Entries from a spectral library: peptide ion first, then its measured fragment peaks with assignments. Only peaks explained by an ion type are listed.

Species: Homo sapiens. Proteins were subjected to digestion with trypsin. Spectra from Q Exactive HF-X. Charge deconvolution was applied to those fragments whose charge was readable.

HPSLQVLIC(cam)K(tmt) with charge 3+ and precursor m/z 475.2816
[101.071, 102] imm(Q)
[110.072, 514] imm(H)
[133.043, 77] imm(C(cam))
[230.171, 765] tag ion
[235.120, 466] b2
[304.141, 66] b3-H2O
[376.277, 594] y1
[417.224, 56] b4-H2O
[426.235, 80] PSLQ internal
[435.236, 62] b4
[536.308, 1000] y2
[545.284, 149] b5-H2O
[563.296, 332] b5
[634.371, 54] a6
[644.352, 94] b6-H2O
[649.392, 295] y3
[662.364, 127] b6
Probability: 0.99

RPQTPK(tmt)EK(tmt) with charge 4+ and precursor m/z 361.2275
[101.071, 96] imm(Q)
[102.055, 48] imm(E)
[112.087, 60] imm(R-NH3)
[183.100, 22] b3-NH3++
[191.614, 83] b3++
[230.171, 813] tag ion
[236.151, 59] b2-H2O
[237.136, 53] b2-NH3
[254.162, 802] b2
[364.210, 102] b3-H2O
[365.194, 30] b3-NH3
[376.276, 273] y1
[382.221, 401] b3
[455.275, 76] a4
[455.319, 42] PK(tmt) internal
[465.259, 34] b4-H2O
[483.269, 73] b4
[487.309, 120] y2-H2O
[505.320, 226] y2
[862.578, 349] y3
[941.620, 71] y4-H2O
[959.631, 1000] y4
Probability: 0.99